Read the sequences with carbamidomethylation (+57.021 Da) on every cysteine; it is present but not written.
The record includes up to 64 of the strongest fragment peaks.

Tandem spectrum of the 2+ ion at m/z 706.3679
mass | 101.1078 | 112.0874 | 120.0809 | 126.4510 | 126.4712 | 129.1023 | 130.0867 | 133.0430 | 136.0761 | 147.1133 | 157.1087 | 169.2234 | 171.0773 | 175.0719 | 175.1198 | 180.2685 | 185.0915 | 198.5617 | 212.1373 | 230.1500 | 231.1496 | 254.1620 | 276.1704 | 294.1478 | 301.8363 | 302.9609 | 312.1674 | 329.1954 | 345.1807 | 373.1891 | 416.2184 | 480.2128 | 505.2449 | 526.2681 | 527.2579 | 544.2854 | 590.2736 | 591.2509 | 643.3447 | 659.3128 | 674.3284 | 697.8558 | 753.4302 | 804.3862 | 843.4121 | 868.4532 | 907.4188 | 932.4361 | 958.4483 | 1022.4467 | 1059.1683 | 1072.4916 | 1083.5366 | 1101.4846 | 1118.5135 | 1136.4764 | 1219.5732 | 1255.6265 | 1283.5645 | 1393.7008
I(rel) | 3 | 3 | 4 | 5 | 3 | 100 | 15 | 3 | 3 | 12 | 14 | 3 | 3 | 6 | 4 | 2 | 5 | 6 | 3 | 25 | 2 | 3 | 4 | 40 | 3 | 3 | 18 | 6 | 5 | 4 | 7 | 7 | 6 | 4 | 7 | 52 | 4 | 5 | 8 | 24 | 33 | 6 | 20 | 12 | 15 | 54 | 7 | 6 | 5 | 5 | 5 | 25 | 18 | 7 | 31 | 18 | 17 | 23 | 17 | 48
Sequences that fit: {"RPLLASDDQSPGR": 0.99}
Monoisotopic mass: 1410.7215 Da; Precursor mass error: -0.2 ppm; Share of listed intensity explained: 33%; From protein: Alkaline phosphatase (SMACR_01952, A0A8S8ZLL2); Protein's organism: Sordaria macrospora; Precursor neutral mass: 1410.721 Da; Order not fixed by the main ion series: L3-D7, P11-G12
Fragment matches:
- 868.4532: b8
- 544.2854: y5
- 659.3128: y6
- 1255.6265: y12
- 753.4302: b7
- 1083.5366: b10
- 312.1674: y3-NH3
- 157.1087: y1-H2O
- 416.2184: y4
- 527.2579: y5-NH3
- 697.8558: p-NH3²⁺
- 329.1954: y3
- 526.2681: y5-H2O
- 175.1198: y1
- 112.0874: Imm-R-NH3
- 254.1620: b2
Probably co-isolated: KFNDAEVQADM[Oxidation]K (2+, m/z 706.33): y1 147.1133, b2 276.1704, y2 294.1478, y4 480.2128, b4 505.2449, b7 804.3862, y8 907.4188, y9 1022.4467, b10 1118.5135, y11 1283.5645

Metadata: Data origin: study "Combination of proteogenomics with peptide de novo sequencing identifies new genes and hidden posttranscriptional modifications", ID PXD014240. Origin (species): Sordaria macrospora. The sample: strain: R19027 (wild type); genotype: wild type; genome: PRJNA391581; material: mycelium; time: 7 days; medium: BMM liquid medium; method: trypsin digestion, pH 8. The digest was prepared with trypsin.